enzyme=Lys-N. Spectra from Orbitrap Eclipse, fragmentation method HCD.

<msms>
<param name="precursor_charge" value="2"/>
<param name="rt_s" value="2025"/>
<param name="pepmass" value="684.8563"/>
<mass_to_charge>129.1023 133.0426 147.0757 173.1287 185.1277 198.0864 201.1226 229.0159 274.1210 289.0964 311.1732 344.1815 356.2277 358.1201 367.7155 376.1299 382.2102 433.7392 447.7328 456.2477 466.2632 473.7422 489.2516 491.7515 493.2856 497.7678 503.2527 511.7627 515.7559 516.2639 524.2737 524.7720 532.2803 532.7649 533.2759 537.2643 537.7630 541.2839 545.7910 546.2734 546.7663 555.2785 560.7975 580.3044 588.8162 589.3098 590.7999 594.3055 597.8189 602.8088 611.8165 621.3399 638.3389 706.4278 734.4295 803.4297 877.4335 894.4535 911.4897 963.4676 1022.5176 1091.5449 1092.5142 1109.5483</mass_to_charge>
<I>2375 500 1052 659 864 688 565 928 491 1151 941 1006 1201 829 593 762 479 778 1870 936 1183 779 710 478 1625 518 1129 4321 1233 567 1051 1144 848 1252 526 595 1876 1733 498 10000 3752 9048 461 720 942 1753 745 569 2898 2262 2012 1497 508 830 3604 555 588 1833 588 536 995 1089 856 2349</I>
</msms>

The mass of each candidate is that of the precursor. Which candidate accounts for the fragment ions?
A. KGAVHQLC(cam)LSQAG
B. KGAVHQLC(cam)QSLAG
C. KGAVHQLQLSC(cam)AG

B
The b and y ions that match come to 10 for A, 14 for B and 8 for C.

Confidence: 0.99
Assigned peaks: 133.0426 = imm(C(cam)), 147.0757 = y2, 173.1287 = internal-SL-CO, 185.1277 = internal-LA, 201.1226 = internal-SL, 274.1210 = internal-LC(cam), 289.0964 = internal-C(cam)Q, 311.1732 = b6++, 356.2277 = b4, 367.7155 = b7++, 376.1299 = internal-C(cam)QS, 447.7328 = b8++, 493.2856 = b5, 503.2527 = b9-NH3++, 511.7627 = b9++, 546.2734 = b10-H2O++, 546.7663 = b10-NH3++, 555.2785 = b10++, 602.8088 = b11-H2O++, 611.8165 = b11++, 621.3399 = b6, 638.3389 = b12-H2O++, 706.4278 = a7, 734.4295 = b7, 877.4335 = b8-NH3, 894.4535 = b8, 1022.5176 = b9, 1091.5449 = b10-H2O, 1092.5142 = b10-NH3, 1109.5483 = b10